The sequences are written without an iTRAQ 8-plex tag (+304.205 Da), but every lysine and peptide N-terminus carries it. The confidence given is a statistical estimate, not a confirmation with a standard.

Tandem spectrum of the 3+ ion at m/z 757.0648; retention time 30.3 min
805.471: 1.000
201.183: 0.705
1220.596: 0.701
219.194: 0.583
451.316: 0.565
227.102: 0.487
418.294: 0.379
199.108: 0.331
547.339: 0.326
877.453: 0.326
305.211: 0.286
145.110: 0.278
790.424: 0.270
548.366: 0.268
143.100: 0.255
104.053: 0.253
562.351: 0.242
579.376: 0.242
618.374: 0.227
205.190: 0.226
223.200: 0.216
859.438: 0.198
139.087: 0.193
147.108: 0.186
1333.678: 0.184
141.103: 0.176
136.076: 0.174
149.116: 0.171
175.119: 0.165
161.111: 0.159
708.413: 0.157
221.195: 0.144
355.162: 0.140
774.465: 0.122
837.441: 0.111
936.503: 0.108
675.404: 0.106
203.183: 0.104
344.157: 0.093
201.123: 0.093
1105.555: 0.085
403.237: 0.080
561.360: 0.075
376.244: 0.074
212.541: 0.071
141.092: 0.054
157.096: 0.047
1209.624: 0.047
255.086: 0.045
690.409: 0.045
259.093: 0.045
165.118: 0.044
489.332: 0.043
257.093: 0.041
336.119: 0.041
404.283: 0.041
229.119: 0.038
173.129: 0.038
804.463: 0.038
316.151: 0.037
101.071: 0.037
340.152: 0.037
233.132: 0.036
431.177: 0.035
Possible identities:
- LEAGDSIDDLMPEQK (almost certain, 99%)
Monoisotopic mass: 2268.1769 Da
Share of listed intensity explained: 59%
Backbone bonds with an ion: 13 of 14
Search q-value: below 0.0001
Source protein: creatine kinase (CKB, A0A3Q1GAZ8)
Protein positions: 367-381
Taxon: Acanthochromis polyacanthus
Observed mass: 2268.173 Da
Order not shown by the fragments: I7-D8
What each peak is: immonium Q = 101.071; immonium M = 104.053; internal SI-CO = 173.129; internal PE-CO = 199.108; internal SI = 201.123; internal PE = 227.102; internal ID = 229.119; whole tag = 305.211; internal DSI = 316.151; internal PEQ = 355.162; y4++ = 403.237; b1 = 418.294; internal DSID = 431.177; y1 = 451.316; b2 = 547.339; y2-H2O = 561.360; y2-NH3 = 562.351; y2 = 579.376; b3 = 618.374; b4 = 675.404; y3-H2O = 690.409; y3 = 708.413; b5 = 790.424; y4 = 805.471; b6-H2O = 859.438; b6 = 877.453; y5 = 936.503; b8 = 1105.555; b9 = 1220.596; b10 = 1333.678

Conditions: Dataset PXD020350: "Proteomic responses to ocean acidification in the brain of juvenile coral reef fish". Origin (species): Acanthochromis polyacanthus. Proteolysis: trypsin. Instrument: Q Exactive HF.